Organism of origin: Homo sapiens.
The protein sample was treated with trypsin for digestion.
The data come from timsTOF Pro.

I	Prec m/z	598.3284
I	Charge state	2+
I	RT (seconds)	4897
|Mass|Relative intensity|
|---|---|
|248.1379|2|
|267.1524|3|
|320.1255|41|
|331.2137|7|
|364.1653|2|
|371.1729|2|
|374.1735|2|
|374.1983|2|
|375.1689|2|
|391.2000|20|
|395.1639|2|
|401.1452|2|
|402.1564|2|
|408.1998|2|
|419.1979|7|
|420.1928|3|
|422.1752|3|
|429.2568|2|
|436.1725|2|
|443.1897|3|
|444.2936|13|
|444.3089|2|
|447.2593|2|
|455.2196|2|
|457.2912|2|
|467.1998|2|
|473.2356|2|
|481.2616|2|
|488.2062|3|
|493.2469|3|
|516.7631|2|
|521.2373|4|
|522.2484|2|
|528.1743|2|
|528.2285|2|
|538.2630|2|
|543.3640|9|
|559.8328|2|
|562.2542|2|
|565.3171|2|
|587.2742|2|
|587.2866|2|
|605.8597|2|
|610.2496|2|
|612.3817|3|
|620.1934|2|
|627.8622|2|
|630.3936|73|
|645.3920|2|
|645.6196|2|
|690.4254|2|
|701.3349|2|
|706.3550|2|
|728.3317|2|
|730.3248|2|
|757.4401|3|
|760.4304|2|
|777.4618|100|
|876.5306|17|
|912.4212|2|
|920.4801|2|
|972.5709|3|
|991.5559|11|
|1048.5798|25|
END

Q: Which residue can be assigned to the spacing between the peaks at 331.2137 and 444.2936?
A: A gap of 113.0799 fits leucine or isoleucine (L/I), residue mass 113.0841.

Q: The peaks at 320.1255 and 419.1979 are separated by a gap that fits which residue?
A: Between the peaks lies a gap of 99.0724, matching valine (V), for which the residue mass is 99.0684.

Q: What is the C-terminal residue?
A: Arginine (R)

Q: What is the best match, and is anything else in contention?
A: FGDVFSVIGVR
How sure: high
Could also be: nothing close

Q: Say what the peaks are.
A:
- 320.1255: b3
- 331.2137: y3
- 391.2000: a4
- 419.1979: b4
- 444.2936: y4
- 447.2593: int FSVI
- 543.3640: y5
- 612.3817: y6-18
- 630.3936: y6
- 760.4304: y7-17
- 777.4618: y7
- 876.5306: y8
- 991.5559: y9
- 1048.5798: y10

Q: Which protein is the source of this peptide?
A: PRKCA-binding protein (PICK1, Q9NRD5), residues 187 to 197.

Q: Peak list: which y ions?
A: y3, y4, y5, y6, y7, y8, y9 and y10.

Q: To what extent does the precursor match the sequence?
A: A theoretical m/z of 598.3271 puts the error at +2.1 ppm.